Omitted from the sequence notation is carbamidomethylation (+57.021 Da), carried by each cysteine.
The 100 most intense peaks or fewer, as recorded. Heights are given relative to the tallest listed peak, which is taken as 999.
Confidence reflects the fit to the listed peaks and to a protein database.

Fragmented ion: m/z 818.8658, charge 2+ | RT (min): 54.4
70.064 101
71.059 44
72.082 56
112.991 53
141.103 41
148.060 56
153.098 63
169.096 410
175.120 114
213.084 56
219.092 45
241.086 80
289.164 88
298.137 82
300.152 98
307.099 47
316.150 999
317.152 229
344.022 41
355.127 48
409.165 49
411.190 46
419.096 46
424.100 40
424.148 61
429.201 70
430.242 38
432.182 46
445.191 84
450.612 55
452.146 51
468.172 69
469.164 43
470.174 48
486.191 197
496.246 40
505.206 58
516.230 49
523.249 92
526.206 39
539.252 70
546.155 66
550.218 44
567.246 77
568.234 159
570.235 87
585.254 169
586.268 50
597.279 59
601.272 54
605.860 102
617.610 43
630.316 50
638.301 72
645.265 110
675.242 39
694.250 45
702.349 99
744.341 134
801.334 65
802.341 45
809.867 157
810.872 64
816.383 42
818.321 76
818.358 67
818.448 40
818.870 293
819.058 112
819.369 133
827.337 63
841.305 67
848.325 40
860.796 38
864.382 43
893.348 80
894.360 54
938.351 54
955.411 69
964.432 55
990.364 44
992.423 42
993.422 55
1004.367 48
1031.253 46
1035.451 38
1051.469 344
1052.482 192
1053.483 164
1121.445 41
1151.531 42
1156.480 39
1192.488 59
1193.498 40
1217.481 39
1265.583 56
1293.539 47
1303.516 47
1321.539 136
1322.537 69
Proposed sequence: QENNVPMGQ[Deamidated]YWNR (0.80)
Precursor neutral mass: 1635.717 Da
Interpreted peaks:
* 70.06 = Imm-P
* 72.08 = Imm-V
* 175.12 = y1+
* 241.09 = b2-NH3+
* 289.16 = y2+
* 355.13 = b3-NH3+
* 469.16 = b4-NH3+
* 486.19 = b4+
* 567.25 = b5-H2O+
* 568.23 = b5-NH3+
* 585.25 = b5+
* 638.30 = y4+
* 809.87 = precursor-H2O++
* 955.41 = y7+
* 1035.45 = y8-NH3+
* 1151.53 = y9+
* 1265.58 = y10+

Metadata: organism=Haloferax mediterranei ATCC 33500. Protease for the digest: trypsin. How were the ions fragmented? By CID.